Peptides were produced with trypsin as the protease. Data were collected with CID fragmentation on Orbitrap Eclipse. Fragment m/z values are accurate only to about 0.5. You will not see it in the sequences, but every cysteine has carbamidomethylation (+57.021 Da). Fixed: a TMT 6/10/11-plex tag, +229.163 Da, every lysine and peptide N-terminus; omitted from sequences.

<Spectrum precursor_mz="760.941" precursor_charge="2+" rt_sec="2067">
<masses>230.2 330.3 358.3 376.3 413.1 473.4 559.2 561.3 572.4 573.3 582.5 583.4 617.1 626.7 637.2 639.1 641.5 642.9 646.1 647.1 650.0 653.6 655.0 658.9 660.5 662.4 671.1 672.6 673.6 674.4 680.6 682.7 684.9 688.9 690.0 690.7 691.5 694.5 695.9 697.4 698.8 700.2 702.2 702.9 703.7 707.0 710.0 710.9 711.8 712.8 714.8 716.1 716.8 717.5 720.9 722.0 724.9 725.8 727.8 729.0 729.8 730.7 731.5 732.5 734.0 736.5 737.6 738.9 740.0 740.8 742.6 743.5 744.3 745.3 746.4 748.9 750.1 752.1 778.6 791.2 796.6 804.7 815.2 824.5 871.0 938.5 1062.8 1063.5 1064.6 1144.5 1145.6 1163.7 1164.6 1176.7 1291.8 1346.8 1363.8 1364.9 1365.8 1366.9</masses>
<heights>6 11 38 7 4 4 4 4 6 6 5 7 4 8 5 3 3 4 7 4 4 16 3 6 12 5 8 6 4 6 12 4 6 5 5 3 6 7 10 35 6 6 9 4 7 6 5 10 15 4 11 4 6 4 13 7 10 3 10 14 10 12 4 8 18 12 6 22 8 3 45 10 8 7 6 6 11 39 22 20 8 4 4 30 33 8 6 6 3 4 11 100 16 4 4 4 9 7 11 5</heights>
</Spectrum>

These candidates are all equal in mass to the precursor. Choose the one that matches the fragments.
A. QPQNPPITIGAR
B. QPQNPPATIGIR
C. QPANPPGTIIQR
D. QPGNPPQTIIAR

B. For the b and y ions, the match counts are 10 for A, 13 for B, 5 for C and 6 for D.

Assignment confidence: 99%
Assignments:
y8	824.5
y9	938.5
y11	1163.7
b1	358.3
b3	583.4
b4	697.4
b8	1063.5
b9	1176.7
b11	1346.8
y11-H2O	1145.6
a1	330.3
prec-H2O++	752.1
b8 13C	1064.6
y11 13C	1164.6